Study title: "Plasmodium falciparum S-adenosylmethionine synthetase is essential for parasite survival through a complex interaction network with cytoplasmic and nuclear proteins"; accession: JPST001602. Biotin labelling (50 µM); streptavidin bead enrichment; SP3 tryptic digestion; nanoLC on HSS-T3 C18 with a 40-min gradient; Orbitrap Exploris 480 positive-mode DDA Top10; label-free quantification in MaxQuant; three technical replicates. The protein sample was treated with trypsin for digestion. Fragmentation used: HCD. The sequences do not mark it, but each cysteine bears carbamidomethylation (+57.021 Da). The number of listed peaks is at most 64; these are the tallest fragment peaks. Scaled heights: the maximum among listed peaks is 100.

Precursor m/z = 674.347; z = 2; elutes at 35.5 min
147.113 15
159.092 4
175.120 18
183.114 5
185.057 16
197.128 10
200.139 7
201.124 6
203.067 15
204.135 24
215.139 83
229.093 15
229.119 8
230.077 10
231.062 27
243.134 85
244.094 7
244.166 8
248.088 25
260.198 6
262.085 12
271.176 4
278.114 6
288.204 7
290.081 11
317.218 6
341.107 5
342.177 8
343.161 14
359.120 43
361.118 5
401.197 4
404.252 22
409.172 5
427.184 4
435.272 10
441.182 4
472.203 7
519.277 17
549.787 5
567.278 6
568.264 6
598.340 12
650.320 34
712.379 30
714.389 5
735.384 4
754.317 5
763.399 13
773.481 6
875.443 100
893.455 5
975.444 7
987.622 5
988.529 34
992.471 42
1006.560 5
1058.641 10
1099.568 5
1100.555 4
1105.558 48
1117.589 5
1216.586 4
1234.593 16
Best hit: IEIDNLMDSIGK [0.99]
Modifications: none; Intensity explained: 50%; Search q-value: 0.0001
Matched peaks: 147.113 is y1, 183.114 is internal SI-H2O, 185.057 is internal DS-H2O, 201.124 is internal SI, 203.067 is internal DS, 204.135 is y2, 215.139 is a2, 229.119 is internal ID, 230.077 is internal DN, 243.134 is b2, 317.218 is y3, 343.161 is internal IDN, 404.252 is y4, 519.277 is y5, 567.278 is b5-H2O, 568.264 is b5-NH3, 650.320 is y6, 763.399 is y7, 975.444 is y9-NH3, 992.471 is y9, 1105.558 is y10, 1216.586 is y11-H2O, 1234.593 is y11
Probable co-eluting peptide: DDQIYNYFLR (2+, m/z 673.83): 175.120 is y1, 231.062 is b2, 288.204 is y2, 359.120 is b3, 435.272 is y3, 472.203 is b4, 598.340 is y4, 712.379 is y5, 875.443 is y6, 988.529 is y7